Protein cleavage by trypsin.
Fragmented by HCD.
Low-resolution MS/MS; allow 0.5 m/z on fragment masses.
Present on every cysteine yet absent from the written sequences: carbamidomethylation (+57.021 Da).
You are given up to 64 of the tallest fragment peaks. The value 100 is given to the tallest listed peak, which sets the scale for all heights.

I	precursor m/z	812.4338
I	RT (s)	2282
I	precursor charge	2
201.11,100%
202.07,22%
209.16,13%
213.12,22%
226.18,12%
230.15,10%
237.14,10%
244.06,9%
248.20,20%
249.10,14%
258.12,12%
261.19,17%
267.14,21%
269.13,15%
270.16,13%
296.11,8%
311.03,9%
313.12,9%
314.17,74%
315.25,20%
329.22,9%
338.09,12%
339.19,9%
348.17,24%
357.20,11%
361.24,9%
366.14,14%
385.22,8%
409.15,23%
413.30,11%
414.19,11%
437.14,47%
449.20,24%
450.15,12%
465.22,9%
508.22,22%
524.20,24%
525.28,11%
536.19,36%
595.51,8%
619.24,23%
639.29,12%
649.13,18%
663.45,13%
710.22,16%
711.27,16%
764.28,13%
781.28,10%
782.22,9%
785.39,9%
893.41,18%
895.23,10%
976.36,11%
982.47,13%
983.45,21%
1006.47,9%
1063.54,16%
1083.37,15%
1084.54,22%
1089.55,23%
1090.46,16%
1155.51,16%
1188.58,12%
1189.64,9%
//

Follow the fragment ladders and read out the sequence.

Neutral precursor mass: 1622.853 Da, from m/z 812.4338 at charge 2+.

y series, C-terminal residue first, counted from water plus a proton (19.018):
y2 248.20: +229.18 = maybe D + N, or K/Q + T; order not shown
y3 361.24: +113.04 = L/I
y4 524.20: +162.96 = Y
y5 639.29: +115.09 = D
y6 710.22: +70.93 = A
y7 781.28: +71.06 = A
y8 895.23: +113.95 = N
y9 982.47: +87.24 = S
y10 1083.37: +100.90 = T
Difference between MH+ and the last y ion: 540.49 = a gap of unknown composition

b ladder (N-terminus first), start = proton (1.007):
b2 201.11: +200.10 = maybe A + E, or L/I + S, or T + V; order not shown
b3 314.17: +113.06 = L/I
b4 413.30: +99.13 = V

Across the two ladders, b 413.30 to the complement of y 1083.37: 128.20 = maybe K/Q, or A + G; order not shown

These singly charged ions give only part of the sequence: {200.10}LV{128.20}TSNAADYL{229.18}. Any L could be I.

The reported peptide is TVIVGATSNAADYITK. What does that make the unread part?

Gap 200.10 -> TV (200.116)
Gap 128.20 -> GA (128.059)
Gap 229.18 -> TK (229.143)
The peptide's calculated mass is 1622.852 Da.

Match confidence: 99%
Identified fragments:
b2: 201.11
y2-H2O: 230.15
y2: 248.20
b3-H2O: 296.11
b3: 314.17
y3: 361.24
a4: 385.22
b4: 413.30
y4: 524.20
y4 isotope: 525.28
y5: 639.29
y6: 710.22
y7: 781.28
y8: 895.23
y9: 982.47
y10: 1083.37